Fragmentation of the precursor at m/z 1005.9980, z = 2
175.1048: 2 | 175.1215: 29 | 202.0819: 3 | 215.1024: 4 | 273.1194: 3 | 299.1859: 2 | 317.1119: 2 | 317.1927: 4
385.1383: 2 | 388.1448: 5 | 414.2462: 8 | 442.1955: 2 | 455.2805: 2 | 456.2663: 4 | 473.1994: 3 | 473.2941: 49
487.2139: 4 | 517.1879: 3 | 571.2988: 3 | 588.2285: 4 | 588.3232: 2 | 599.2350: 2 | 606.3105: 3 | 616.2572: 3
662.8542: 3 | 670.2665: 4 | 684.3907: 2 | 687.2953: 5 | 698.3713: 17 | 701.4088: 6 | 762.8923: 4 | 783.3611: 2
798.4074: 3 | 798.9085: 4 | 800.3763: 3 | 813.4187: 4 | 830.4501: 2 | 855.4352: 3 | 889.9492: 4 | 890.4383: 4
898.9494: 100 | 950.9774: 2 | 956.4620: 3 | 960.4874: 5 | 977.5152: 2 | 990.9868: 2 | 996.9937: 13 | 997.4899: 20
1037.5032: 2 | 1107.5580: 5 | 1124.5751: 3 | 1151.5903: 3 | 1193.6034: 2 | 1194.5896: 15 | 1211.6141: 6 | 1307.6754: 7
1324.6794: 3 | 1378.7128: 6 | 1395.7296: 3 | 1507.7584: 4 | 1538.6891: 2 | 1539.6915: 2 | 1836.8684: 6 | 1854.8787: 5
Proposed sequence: VDSNAEALSFFELDAARR (0.99)
Backbone bonds with an ion: 15 of 17 | From protein: Soluble lytic murein transglycosylase SdpA (sdpA, A0A0H3C7P1) | Observed mass: 2009.981 Da | Stretches of unproven order: A15-R17
Identified fragments: 175.1215 = y(1), 473.2941 = y(4), 588.3232 = y(5), 701.4088 = y(6), 830.4501 = y(7), 977.5152 = y(8), 1124.5751 = y(9), 1211.6141 = y(10), 606.3105 = y(10)²⁺, 662.8542 = y(11)²⁺, 1395.7296 = y(12), 698.3713 = y(12)²⁺, 762.8923 = y(13)²⁺, 798.4074 = y(14)²⁺, 855.4352 = y(15)²⁺, 898.9494 = y(16)²⁺, 956.4620 = y(17)²⁺, 215.1024 = b(2), 487.2139 = b(5), 616.2572 = b(6), 687.2953 = b(7), 800.3763 = b(8), 1538.6891 = b(14), 1836.8684 = b(17), 455.2805 = y(4)-H2O, 456.2663 = y(4)-NH3, 571.2988 = y(5)-NH3, 813.4187 = y(7)-NH3, 960.4874 = y(8)-NH3, 1107.5580 = y(9)-NH3, 1193.6034 = y(10)-H2O, 1194.5896 = y(10)-NH3, 1307.6754 = y(11)-NH3, 1378.7128 = y(12)-NH3, 1507.7584 = y(13)-NH3, 889.9492 = y(16)-H2O²⁺, 890.4383 = y(16)-NH3²⁺, 599.2350 = b(6)-NH3, 670.2665 = b(7)-NH3, 996.9937 = precursor-H2O²⁺, 997.4899 = precursor-NH3²⁺, 202.0819 = int SN, 273.1194 = int SNA, 388.1448 = int DSNA, 798.9085 = y(14)²⁺ iso1, 1539.6915 = b(14) iso1

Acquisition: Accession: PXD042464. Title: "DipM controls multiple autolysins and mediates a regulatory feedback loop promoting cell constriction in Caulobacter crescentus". Source species: Caulobacter vibrioides. Recorded for this sample: strain: NA1000 derivative; material: cells; extract: anti-FLAG co-immunoprecipitation after formaldehyde crosslinking. Digestion of the proteins employed trypsin. Instrument = Q Exactive Plus; fragmentation = HCD.